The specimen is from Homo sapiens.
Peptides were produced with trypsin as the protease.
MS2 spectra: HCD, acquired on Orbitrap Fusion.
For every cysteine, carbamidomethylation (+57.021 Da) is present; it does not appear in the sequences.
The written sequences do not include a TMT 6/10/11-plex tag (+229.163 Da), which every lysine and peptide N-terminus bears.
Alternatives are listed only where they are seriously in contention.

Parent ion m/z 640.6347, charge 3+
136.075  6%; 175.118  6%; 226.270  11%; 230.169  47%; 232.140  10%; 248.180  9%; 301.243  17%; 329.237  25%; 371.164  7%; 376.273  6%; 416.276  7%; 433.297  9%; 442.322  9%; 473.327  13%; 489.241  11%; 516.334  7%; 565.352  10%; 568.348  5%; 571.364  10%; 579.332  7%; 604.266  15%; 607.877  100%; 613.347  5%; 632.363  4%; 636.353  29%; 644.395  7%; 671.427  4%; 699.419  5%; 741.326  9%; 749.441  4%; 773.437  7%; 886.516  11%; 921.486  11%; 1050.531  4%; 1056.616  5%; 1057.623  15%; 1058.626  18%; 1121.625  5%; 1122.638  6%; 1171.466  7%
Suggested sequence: VSYGIGDEEHDQEGR - secure
Modifications: only the fixed ones | Elemental formula: C77[13C]4H123N22[15N]O31 | Monoisotopic mass: 1918.8860 Da | Precursor mass error: -1.9 ppm | Explained intensity: 44% | Backbone bonds with an ion: 12 of 14 | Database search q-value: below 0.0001 | Species: Homo sapiens | Observed mass: 1918.882 Da | Order taken from the database: G6-D7, Q12-E13
Assignments: 136.075: immonium Y, 175.118: y1, 230.169: cleaved tag, 232.140: y2, 301.243: a1, 329.237: b1, 371.164: y6++, 416.276: b2, 489.241: y4, 579.332: b3, 604.266: y5, 636.353: b4, 741.326: y6, 749.441: b5, 921.486: b7, 1050.531: b8, 1171.466: y10